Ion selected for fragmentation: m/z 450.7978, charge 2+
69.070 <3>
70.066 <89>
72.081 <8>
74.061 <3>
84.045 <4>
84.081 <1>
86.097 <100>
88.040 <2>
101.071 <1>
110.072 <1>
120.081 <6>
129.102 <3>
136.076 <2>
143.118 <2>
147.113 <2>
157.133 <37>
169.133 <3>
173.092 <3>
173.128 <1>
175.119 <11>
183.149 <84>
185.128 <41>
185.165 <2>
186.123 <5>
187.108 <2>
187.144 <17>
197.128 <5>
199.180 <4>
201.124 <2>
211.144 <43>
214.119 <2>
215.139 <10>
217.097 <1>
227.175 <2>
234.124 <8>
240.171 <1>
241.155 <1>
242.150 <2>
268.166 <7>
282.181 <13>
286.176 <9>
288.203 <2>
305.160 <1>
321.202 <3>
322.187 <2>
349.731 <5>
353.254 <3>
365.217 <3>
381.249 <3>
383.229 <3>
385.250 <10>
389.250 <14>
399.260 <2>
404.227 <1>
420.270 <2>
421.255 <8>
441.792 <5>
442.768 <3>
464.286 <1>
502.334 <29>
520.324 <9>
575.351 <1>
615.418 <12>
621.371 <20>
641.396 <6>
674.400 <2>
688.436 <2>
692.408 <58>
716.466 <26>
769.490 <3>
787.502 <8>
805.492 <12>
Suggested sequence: IATLLTLR
Match confidence: confident
Lower-ranked matches: none found
Molecular formula: C41H77N11O11 | Theoretical neutral mass: 899.5804 Da | Mass error: +0.7 ppm | Bond coverage: 7 of 7 | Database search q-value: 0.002 | From protein: Endonuclease/exonuclease/phosphatase (CNAG_01519, J9VYJ6) | Neutral mass: 899.581 Da
Assigned peaks:
- imm(L/I), 86.097
- b(2), 185.128
- a(2), 157.133
- y(4), 502.334
- y(6), 716.466
- TL-CO internal, 187.144
- y(3), 389.250
- y(5), 615.418
- y(1), 175.119
- y(7)-H2O^2, 385.250
- TL internal, 215.139
- b(3), 286.176
- y(7), 787.502
- b(3)-H2O, 268.166
- precursor-H2O^2, 441.792
- TL-H2O internal, 197.128
- y(6)-H2O^2, 349.731
- LL-CO internal, 199.180
- b(4)-H2O, 381.249
- imm(T), 74.061
- AT internal, 173.092
- y(7)-H2O, 769.490
- y(2), 288.203
- LL internal, 227.175
- b(4), 399.260

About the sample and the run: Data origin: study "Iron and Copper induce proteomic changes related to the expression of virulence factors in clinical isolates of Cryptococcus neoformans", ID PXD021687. The biological source of the sample is Cryptococcus neoformans VNI. The digest was prepared with trypsin. Instrument used: Q Exactive HF.